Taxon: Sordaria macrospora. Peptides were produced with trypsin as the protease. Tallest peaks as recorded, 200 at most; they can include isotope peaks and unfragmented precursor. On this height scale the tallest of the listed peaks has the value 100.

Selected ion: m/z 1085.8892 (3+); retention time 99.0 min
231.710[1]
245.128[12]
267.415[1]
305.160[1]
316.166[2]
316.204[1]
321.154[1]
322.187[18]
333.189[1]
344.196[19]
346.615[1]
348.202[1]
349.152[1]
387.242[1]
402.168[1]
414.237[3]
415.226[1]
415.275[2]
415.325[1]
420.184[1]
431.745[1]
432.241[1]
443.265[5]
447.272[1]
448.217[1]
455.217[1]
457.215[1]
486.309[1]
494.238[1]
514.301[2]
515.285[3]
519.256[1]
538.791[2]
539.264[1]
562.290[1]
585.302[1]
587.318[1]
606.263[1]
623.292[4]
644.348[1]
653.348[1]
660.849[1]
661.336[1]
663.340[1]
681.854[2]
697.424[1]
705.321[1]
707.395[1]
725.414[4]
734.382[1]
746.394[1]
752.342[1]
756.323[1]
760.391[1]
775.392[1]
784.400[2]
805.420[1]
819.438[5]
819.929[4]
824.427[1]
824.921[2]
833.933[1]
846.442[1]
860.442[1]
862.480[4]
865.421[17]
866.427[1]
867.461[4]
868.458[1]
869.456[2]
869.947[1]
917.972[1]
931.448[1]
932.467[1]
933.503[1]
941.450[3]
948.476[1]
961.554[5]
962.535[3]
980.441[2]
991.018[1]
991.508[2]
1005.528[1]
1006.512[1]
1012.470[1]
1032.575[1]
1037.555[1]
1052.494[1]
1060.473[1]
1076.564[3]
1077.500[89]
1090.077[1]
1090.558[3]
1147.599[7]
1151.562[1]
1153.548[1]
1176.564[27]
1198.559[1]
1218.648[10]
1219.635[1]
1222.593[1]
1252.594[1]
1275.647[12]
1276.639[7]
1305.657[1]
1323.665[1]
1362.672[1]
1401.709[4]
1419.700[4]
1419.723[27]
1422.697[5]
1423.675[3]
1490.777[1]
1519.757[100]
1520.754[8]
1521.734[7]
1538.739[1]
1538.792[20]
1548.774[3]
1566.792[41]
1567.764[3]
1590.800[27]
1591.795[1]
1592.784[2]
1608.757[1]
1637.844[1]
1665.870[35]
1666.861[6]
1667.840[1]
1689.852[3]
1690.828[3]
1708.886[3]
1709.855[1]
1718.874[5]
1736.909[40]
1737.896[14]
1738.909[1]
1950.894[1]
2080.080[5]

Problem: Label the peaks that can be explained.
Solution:
322.187: y2
623.292: y4
752.342: y5
865.421: y6
980.441: y7
1077.500: y8
539.264: y8²⁺
1176.564: y9
1275.647: y10
1422.697: y11
1519.757: y12
760.391: y12²⁺
1590.800: y13
1689.852: y14
1090.558: y20²⁺
414.237: b4
515.285: b5
725.414: b7
862.480: b8
431.745: b8²⁺
961.554: b9
1076.564: b10
538.791: b10²⁺
1147.599: b11
1218.648: b12
1305.657: b13
653.348: b13²⁺
681.854: b14²⁺
1419.723: b15
1566.792: b16
1665.870: b17
1736.909: b18
991.018: b20²⁺
2080.080: b21
1090.077: b22²⁺
305.160: y2-NH3
420.184: y3-NH3
606.263: y4-NH3
1060.473: y8-NH3
1362.672: y25-NH3²⁺
707.395: b7-H2O
644.348: b13-H2O²⁺
1401.709: b15-H2O
1548.774: b16-H2O
775.392: b16-NH3²⁺
824.427: b17-H2O²⁺
824.921: b17-NH3²⁺
1718.874: b18-H2O
860.442: b18-NH3²⁺
697.424: a7
1538.792: a16
245.128: internal-PF
316.166: internal-APF
344.196: internal-PFV
348.202: internal-PIH
349.152: internal-SGGF
443.265: internal-PFVV
447.272: internal-PIHV
455.217: internal-PDLE
756.323: internal-PDLEWD
866.427: y6 M+1
1520.754: y12 M+1
1591.795: y13 M+1
1666.861: b17 M+1

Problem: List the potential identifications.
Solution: KGLDTPIHVDAASGGFVAPFVVPDLEWDFR, 0.99